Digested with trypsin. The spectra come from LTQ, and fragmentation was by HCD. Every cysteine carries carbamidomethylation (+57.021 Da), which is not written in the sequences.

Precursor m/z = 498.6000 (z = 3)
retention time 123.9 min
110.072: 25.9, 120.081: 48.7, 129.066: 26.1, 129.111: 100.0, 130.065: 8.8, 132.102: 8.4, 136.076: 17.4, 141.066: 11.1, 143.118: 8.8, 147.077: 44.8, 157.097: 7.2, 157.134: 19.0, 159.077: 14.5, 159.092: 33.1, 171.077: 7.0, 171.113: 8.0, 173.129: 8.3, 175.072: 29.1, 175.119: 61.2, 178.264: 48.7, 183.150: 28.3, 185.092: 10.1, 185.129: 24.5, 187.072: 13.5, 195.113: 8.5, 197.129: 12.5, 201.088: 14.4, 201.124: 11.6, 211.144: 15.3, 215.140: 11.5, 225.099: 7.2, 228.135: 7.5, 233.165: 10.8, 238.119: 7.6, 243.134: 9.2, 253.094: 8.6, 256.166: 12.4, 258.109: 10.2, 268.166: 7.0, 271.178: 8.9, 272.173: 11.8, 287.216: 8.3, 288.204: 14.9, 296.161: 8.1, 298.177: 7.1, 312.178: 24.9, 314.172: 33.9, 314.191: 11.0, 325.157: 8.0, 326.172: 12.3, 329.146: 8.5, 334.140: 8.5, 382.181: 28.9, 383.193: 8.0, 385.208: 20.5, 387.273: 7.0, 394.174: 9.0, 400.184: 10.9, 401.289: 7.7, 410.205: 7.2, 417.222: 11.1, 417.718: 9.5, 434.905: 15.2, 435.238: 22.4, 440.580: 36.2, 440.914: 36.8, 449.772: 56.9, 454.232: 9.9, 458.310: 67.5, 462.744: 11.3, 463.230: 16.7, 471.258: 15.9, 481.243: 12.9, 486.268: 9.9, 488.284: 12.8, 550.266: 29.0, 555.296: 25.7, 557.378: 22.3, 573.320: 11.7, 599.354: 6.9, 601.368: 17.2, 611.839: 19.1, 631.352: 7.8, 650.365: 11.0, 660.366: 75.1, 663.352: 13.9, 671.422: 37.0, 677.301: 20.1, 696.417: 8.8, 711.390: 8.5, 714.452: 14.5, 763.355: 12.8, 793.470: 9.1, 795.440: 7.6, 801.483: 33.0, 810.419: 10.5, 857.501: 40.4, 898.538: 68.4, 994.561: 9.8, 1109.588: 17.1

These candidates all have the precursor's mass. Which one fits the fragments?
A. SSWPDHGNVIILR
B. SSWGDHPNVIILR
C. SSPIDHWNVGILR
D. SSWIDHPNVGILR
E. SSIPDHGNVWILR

It is C, SSPIDHWNVGILR.

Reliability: very strong, 99%
Peak assignments: y1 175.119; y2 288.204; y3 401.289; y4 458.310; y5 557.378; y6 671.422; y7 857.501; y8 994.561; y9 1109.588; y9++ 555.296; y10++ 611.839; y11++ 660.366; y11+++ 440.580; b2 175.072; b4 385.208; y2-NH3 271.178; a2 147.077; int(SPI) 298.177; int(PID) 326.172; int(PIDH) 463.230; int(PIDHWN) 763.355; Imm-H 110.072; Imm-W 159.092; y11+++ iso1 440.914